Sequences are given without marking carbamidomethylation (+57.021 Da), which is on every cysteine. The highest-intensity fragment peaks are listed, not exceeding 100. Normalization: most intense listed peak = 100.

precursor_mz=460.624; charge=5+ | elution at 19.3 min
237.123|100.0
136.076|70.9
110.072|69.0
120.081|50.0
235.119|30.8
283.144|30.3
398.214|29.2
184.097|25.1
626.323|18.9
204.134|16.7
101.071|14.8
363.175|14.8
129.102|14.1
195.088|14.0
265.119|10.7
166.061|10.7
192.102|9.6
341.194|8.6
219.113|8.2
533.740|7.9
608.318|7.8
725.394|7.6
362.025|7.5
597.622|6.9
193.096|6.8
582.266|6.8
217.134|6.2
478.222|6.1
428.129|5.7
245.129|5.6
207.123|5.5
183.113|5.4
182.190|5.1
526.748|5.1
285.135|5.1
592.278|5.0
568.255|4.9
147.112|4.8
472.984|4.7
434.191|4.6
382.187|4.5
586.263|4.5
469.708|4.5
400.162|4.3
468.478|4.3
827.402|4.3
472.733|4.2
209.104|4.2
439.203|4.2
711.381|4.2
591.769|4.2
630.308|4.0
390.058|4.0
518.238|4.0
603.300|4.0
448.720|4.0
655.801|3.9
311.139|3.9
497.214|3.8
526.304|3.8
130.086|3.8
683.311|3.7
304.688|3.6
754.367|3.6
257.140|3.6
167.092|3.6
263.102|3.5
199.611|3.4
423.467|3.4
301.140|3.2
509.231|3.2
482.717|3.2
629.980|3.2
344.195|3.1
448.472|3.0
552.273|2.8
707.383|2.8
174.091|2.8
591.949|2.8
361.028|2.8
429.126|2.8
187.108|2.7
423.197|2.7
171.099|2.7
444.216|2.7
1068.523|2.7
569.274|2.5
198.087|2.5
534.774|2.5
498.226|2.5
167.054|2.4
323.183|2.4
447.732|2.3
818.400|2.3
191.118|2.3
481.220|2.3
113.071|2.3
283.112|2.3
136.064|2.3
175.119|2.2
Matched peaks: 147.112 -> y1 | 204.134 -> y2 | 341.194 -> y3 | 171.099 -> y3²⁺ | 398.214 -> y4 | 199.611 -> y4²⁺ | 626.323 -> y5 | 725.394 -> y6 | 534.774 -> y10²⁺ | 603.300 -> y11²⁺ | 827.402 -> y15²⁺ | 597.622 -> y16³⁺ | 629.980 -> y17³⁺ | 265.119 -> b2 | 509.231 -> b4 | 129.102 -> y1-H2O | 130.086 -> y1-NH3 | 187.108 -> y2-NH3 | 323.183 -> y3-H2O | 818.400 -> y15-H2O²⁺ | 237.123 -> a2 | 167.092 -> internal HG-CO | 195.088 -> internal HG | 207.123 -> internal PH-CO | 217.134 -> internal FP-CO | 235.119 -> internal PH | 245.129 -> internal FP | 257.140 -> internal HF-CO | 263.102 -> internal FD | 283.144 -> internal YF-CO | 285.135 -> internal HF | 311.139 -> internal YF | 382.187 -> internal FPH | 400.162 -> internal HFD | 423.197 -> internal K(succ)GH | 497.214 -> internal PHFD | 683.311 -> internal PHFDVS | 101.071 -> immonium Q | 110.072 -> immonium H | 120.081 -> immonium F | 136.076 -> immonium Y
Best hit: TYFPHFDVSHGSAQVK(succ)GHGK
Certainty: 0.99
Molecular formula: C104H147N29O31 | Explained intensity: 68% | Backbone bonds with an ion: 12 of 19 | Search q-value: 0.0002 | Neutral mass: 2298.084 Da | Order not fixed by the main ion series: T1-Y2, F6-S9, G11-Q14

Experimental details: The sample was taken from Mus musculus. Recorded for this sample: strain: C57BL/6; material: brain tissue; treatment: sham (saline injection); time: 3 days after surgery; extract: succinyllysine-enriched peptides. Protease for the digest: trypsin. Instrument and fragmentation method: Q Exactive HF, HCD.